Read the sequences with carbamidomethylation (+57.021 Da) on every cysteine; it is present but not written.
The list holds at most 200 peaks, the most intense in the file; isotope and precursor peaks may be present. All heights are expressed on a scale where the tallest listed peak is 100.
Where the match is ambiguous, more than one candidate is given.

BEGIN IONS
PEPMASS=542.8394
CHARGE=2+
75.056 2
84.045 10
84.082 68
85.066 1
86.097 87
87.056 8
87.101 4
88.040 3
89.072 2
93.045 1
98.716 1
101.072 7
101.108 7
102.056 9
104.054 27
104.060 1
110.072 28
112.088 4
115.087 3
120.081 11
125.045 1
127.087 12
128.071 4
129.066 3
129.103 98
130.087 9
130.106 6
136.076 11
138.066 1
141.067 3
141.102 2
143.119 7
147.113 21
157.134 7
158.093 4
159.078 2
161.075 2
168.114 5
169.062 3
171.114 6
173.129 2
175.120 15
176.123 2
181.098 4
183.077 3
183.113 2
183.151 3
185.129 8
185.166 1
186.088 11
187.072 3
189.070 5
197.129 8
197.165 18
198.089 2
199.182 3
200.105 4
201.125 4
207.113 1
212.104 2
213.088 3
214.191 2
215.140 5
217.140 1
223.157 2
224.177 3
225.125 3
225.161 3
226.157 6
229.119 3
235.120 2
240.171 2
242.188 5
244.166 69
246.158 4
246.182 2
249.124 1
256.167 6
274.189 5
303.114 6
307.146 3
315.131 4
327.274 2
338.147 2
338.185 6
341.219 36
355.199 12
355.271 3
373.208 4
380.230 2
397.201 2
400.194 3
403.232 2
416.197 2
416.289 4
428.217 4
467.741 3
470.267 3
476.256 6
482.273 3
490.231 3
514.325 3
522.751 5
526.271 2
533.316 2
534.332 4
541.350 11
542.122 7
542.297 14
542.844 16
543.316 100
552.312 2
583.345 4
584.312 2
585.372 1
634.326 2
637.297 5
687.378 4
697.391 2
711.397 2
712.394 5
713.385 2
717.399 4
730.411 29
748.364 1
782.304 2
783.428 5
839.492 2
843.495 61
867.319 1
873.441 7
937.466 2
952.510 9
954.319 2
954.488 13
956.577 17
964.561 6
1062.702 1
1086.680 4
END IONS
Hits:
1. KIIGEQLGVK (firm, 99%)
PTMs: none
Calculated monoisotopic mass: 1083.6652 Da
Explained intensity: 41%
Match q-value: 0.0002
Organism: Enterobacter cloacae
Stretches of unproven order: G4-Q6, L7-G8
Fragment matches: 129.103 [y1-H2O], 86.097 [imm. L/I], 84.082 [imm. K-NH3], 843.495 [y8], 730.411 [y7], 147.113 [y1], 956.577 [y9], 542.844 [prec 2+], 84.045 [imm. E-H2O], 102.056 [imm. E], 130.087 [y1-NH3], 101.108 [a1], 101.072 [imm. Q], 130.106 [y1-H2O isotope], 242.188 [b2], 712.394 [y7-H2O], 428.217 [int(IGEQ)], 534.332 [prec-NH3 2+], 315.131 [int(GEQ)], 87.101 [imm. L/I isotope], 416.289 [y4], 355.271 [b3], 224.177 [b2-H2O], 225.161 [b2-NH3], 713.385 [y7-NH3], 214.191 [a2], 246.182 [y2], 327.274 [a3], 839.492 [b8]

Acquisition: The sample was obtained from Enterobacter cloacae. Sample details: strain: ATCC 23355; material: cell lysate; extract: streptavidin enrichment of click-labelled proteins. Cleaved with trypsin. Tandem mass spectra were obtained on Q Exactive Plus. These are deconvoluted peaks, so an ion of higher charge, the precursor included, can appear at its 1+ m/z.